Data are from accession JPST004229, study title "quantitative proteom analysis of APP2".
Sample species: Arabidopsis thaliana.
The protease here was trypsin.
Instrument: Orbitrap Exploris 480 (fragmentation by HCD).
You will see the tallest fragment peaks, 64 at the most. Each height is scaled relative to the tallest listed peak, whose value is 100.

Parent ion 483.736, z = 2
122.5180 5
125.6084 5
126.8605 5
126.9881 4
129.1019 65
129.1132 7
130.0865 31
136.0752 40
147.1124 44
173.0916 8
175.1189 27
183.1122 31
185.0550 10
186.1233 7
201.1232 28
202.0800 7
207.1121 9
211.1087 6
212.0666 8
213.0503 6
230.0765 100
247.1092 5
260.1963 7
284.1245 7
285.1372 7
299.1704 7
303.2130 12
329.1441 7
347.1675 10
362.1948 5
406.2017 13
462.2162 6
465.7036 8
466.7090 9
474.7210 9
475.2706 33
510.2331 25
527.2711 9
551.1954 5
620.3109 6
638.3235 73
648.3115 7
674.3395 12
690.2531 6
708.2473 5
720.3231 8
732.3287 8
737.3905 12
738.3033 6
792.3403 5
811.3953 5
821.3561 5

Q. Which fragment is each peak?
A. 147.1124 y1 +K | 303.2130 y2 +R | 638.3235 y5 +YGD | 737.3905 y6 +V | 230.0765 b2 +DN | 329.1441 b3 +V | 129.1019 y1-H2O | 130.0865 y1-NH3 | 620.3109 y5-H2O | 212.0666 b2-H2O | 213.0503 b2-NH3 | 202.0800 a2 | 129.1132 imm R | 136.0752 imm Y

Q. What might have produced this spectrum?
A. DNVYGDRK, very high, 98%

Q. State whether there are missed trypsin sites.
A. 1: after R7.

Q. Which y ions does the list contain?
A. y1, y2, y5 and y6.